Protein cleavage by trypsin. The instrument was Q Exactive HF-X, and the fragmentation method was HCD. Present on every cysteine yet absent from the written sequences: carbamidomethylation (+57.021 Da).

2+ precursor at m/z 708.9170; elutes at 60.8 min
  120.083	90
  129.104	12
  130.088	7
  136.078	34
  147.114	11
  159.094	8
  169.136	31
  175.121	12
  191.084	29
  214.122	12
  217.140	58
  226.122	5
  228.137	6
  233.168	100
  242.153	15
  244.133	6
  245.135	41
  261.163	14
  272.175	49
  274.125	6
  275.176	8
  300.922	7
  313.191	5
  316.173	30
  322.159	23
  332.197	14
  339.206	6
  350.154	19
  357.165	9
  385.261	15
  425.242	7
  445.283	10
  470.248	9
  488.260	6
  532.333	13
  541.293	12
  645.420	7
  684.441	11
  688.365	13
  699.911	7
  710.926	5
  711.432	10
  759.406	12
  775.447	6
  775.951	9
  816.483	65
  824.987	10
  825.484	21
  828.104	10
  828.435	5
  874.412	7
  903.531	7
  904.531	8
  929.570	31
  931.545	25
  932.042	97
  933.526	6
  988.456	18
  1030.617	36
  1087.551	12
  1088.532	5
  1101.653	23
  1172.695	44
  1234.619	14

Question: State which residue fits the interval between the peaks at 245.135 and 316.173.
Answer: Measured gap 71.038 versus residue mass 71.037: a match to alanine (A).

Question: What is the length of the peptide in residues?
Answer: The peptide is 13 residues long.

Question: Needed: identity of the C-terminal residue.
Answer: Arginine [R].

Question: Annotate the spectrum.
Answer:
ion	m/z
y1	175.121
y2	272.175
y3	385.261
y4	532.333
y5	645.420
y7	816.483
y8	929.570
y9	1030.617
y10	1101.653
y11	1172.695
b2	245.135
b3	316.173
b5	488.260
b5-H2O	470.248
a2	217.140
precursor-H2O^2	699.911
internal-AAT-H2O	226.122
internal-NL	228.137
internal-LF-CO	233.168
internal-AAT	244.133
internal-LF	261.163
internal-MAA	274.125
F immonium	120.083

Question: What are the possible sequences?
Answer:
#1 IMAATLGNLFIPR [99%]

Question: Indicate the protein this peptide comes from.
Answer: Ornithine carbamoyltransferase (argF, A0AAW8R9Z6, Carnobacterium divergens), residues 325 to 337; it is shared, with other genes numbering 1.

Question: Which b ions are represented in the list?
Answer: b2, b3 and b5.

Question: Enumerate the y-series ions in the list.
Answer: y1, y2, y3, y4, y5, y7, y8, y9, y10 and y11.